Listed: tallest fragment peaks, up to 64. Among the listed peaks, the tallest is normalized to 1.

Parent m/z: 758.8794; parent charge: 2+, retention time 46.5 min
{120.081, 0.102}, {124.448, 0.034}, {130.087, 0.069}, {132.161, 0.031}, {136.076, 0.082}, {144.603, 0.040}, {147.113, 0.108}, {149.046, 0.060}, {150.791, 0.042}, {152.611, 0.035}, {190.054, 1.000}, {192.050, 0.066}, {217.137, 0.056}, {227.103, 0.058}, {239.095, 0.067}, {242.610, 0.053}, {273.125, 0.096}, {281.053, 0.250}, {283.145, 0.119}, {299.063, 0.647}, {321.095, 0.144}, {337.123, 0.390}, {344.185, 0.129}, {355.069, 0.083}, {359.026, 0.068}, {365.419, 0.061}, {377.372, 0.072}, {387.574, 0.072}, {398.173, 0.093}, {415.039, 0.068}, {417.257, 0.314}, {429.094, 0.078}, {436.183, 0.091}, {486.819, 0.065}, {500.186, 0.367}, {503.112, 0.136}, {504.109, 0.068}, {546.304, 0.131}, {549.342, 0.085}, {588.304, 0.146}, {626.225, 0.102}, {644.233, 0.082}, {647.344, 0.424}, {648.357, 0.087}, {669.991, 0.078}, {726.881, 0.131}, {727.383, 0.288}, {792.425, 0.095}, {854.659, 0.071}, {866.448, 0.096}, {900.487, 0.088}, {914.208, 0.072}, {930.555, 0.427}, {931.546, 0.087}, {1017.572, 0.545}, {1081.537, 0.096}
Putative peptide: [Acetyl]-M[Oxidation]FYSGLLTEGGRK
Confidence in the match: 0.99
Mods: acetylation on the N-terminus and oxidation on M1; Explained intensity: 49%; Measured neutral mass: 1515.744 Da
Peaks accounted for: imm F (120.081), y(1)-NH3 (130.087), imm Y (136.076), y(1) (147.113), b(1) (190.054), b(2)-CH4SO (273.125), b(2) (337.123), int LTE (344.185), int FYS (398.173), y(4) (417.257), b(3) (500.186), y(5) (546.304), b(5)-H2O (626.225), b(5) (644.233), y(6) (647.344), precursor-CH4SO^2 (726.881), y(10) (1017.572)

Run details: The sample was sourced from Homo sapiens. Peptides were produced with trypsin as the protease. Fragmentation used: HCD.